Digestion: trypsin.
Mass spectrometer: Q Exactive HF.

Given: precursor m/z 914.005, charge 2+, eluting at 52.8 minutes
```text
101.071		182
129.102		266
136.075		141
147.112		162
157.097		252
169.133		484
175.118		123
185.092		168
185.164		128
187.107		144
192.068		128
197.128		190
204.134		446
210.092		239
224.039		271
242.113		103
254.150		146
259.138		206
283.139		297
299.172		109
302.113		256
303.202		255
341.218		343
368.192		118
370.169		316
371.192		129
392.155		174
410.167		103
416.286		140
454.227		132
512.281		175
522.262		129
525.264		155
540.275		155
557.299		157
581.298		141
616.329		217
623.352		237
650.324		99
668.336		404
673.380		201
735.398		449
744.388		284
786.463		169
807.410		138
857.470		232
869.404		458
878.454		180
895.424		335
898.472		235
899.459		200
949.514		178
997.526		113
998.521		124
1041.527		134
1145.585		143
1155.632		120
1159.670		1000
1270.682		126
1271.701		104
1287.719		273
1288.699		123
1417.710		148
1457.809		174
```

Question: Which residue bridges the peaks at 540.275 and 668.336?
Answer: It works out to 128.061, which fits glutamine (Q) (residue mass 128.059).

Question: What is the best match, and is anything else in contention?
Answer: SPGQGLQPLYLEQLVGK, high

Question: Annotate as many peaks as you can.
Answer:
imm Q	101.071
y1-H2O	129.102
imm Y	136.075
y1	147.112
a2	157.097
b2	185.092
y2-NH3	187.107
y2	204.134
b3	242.113
int PGQ	283.139
int QGL	299.172
y3	303.202
int QLV	341.218
b4	370.169
int LEQ	371.192
b5-NH3	410.167
y4	416.286
a6	512.281
b6-H2O	522.262
b6	540.275
int PGQGLQ	581.298
int PLYLE	616.329
b7-H2O	650.324
b7	668.336
y6	673.380
int PLYLEQ	744.388
y7	786.463
b10	1041.527
y10	1159.670
y11-NH3	1270.682
y11	1287.719
y13	1457.809

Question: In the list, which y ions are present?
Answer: y1, y2, y3, y4, y6, y7, y10, y11 and y13.